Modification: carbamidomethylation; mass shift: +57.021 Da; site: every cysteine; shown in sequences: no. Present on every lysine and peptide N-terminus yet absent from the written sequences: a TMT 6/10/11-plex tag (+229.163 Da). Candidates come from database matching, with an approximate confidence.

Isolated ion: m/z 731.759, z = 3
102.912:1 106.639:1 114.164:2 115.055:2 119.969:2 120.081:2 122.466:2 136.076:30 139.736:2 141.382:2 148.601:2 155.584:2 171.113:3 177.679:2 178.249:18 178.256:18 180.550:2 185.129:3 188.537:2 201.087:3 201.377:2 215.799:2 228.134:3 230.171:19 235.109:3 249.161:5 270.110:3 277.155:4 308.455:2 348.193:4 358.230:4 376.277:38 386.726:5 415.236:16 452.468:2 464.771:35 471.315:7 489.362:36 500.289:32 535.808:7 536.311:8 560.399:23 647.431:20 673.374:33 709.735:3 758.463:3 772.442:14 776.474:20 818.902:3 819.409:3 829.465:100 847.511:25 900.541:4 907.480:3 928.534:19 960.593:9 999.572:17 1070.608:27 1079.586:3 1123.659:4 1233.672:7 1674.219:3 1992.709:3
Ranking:
  GAISDVGVAAYLAESALK (99%)
Modifications: only the fixed ones
Calculated monoisotopic mass: 2192.2458 Da
Matched intensity: 72%
Protein: Formiminotransferase-cyclodeaminase (Dhaf_3495, B8FQ52)
Taxon: Desulfitobacterium hafniense
Neutral mass: 2192.255 Da
Residues whose order the peaks leave open: G1-A2, S4-D5
Annotated peaks:
376.277 → y1 +K
489.362 → y2 +L
560.399 → y3 +A
647.431 → y4 +S
776.474 → y5 +E
847.511 → y6 +A
960.593 → y7 +L
1123.659 → y8 +Y
358.230 → b2 +GA
471.315 → b3 +I
673.374 → b5 +SD
772.442 → b6 +V
829.465 → b7 +G
928.534 → b8 +V
999.572 → b9 +A
1070.608 → b10 +A
1233.672 → b11 +Y
758.463 → y5-H2O
900.541 → a8
171.113 → int. VA
185.129 → int. AI
201.087 → int. AE
228.134 → int. GVA
235.109 → int. AY
249.161 → int. YL-CO
277.155 → int. YL
348.193 → int. AYL
136.076 → Y immonium
230.171 → tag ion

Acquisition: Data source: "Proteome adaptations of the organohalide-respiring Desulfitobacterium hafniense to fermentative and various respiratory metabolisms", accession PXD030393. The material is from Desulfitobacterium hafniense DCB-2. Proteolysis was carried out with trypsin. Instrument = Orbitrap Fusion Lumos; fragmentation = HCD.